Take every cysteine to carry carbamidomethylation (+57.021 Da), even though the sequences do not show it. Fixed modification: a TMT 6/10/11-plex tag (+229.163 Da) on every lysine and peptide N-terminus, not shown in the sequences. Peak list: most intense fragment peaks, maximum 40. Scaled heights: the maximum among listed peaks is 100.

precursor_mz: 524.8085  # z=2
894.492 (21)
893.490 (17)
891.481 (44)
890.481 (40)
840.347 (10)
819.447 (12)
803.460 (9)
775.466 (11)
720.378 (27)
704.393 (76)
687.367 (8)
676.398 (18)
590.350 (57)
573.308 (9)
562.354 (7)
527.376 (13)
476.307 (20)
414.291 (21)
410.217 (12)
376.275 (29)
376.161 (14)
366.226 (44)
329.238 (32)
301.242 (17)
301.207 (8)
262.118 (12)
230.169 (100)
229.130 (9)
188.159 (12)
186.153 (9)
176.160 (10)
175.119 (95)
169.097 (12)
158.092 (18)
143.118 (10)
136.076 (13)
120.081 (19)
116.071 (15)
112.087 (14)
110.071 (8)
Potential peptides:
  VFNNVAR (confidence 0.99)
PTMs: only the fixed ones; Monoisotopic mass: 1047.6028 Da; Mass error: -0.4 ppm; Intensity explained: 61%; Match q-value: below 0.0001; Source protein: Ribonucleoside-diphosphate reductase large subunit (RnrL, P48591); Measured neutral mass: 1047.602 Da
Marked peaks: 112.09: immonium R-NH3, 120.08: immonium F, 158.09: y1-NH3, 175.12: y1, 229.13: y2-NH3, 230.17: whole tag, 262.12: FN internal, 301.24: a1, 329.24: b1, 376.16: FNN internal, 476.31: b2, 562.35: a3, 573.31: y5, 590.35: b3, 676.40: a4, 687.37: b4-NH3, 704.39: b4, 720.38: y6, 775.47: a5, 803.46: b5

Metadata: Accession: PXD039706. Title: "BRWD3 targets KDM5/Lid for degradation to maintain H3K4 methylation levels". Sample species: Drosophila melanogaster. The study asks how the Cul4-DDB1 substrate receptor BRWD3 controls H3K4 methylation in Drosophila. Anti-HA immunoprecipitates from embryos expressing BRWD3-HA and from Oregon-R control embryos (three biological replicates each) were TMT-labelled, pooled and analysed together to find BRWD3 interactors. Sample details: material: embryos; time: 18-24 h after egg laying; extract: anti-HA immunoprecipitation; mixed conditions: BRWD3-HA IP and Oregon-R control IP, 3 replicates each. Cleaved with trypsin. Instrument = Orbitrap Fusion; fragmentation = HCD.